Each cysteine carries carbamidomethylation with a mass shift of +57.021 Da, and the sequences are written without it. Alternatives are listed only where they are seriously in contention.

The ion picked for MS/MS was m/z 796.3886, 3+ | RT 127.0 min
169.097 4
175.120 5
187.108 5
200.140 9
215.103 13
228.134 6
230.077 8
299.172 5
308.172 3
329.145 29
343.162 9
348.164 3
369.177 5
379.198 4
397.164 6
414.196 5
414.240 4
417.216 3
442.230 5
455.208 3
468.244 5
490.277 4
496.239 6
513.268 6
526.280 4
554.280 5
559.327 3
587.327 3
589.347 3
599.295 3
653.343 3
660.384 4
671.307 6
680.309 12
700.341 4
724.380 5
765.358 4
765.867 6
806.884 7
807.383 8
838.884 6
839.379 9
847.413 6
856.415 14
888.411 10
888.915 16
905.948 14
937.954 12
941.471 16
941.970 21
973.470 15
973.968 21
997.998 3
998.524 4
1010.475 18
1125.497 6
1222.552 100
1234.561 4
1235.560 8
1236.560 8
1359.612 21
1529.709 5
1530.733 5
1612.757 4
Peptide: VDNLAVVM[+15.9949]GLHPDYFTSFW[+3.9949]R [90%]
PTMs: oxidation on M8 and oxidation to kynurenine on W19
Precursor error: +1.0 ppm
Bond coverage: 15 of 19
Organism: Homo sapiens
Precursor neutral mass: 2386.144 Da
Order not fixed by the main ion series: V1-D2, G9-L10, S17-W19
Fragment assignments: y1 = 175.120, a2 = 187.108, internal NL-CO = 200.140, b2 = 215.103, internal NL = 228.134, internal DN = 230.077, internal NLA = 299.172, internal GLH = 308.172, b3 = 329.145, internal DNL = 343.162, y2-NH3 = 348.164, internal DNLA = 414.196, internal AVVM[+15.9949] = 417.216, b4 = 442.230, internal M[+15.9949]GLH = 455.208, b5-NH3 = 496.239, b5 = 513.268, y4 = 599.295, y10-H2O^2 = 671.307, y10^2 = 680.309, y5 = 700.341, y12^2 = 765.358, y13-CH4SO^2 = 806.884, y13-CH4SO^2 isotope = 807.383, y13^2 = 838.884, y13^2 isotope = 839.379, y6 = 847.413, y14-CH4SO^2 = 856.415, y14^2 = 888.411, y14^2 isotope = 888.915, y15-CH4SO^2 = 905.948, y15^2 = 937.954, y16-CH4SO^2 = 941.471, y16-CH4SO^2 isotope = 941.970, y16^2 = 973.470, y16^2 isotope = 973.968, y7 = 1010.475, y8 = 1125.497, y9 = 1222.552, y10 = 1359.612, y12 = 1529.709, y13-CH4SO = 1612.757

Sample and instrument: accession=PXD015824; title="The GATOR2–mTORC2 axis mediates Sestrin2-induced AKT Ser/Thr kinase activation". The origin of the sample is Homo sapiens. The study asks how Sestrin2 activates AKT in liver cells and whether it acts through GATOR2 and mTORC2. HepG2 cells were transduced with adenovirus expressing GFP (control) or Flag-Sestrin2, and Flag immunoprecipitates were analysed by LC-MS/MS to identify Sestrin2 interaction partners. Experimental condition: strain: HepG2; material: cell lysate; extract: anti-Flag pull-down; time: 24 h after adenovirus. The proteins underwent trypsin digestion. Mass spectrometer Orbitrap Fusion, fragmentation HCD.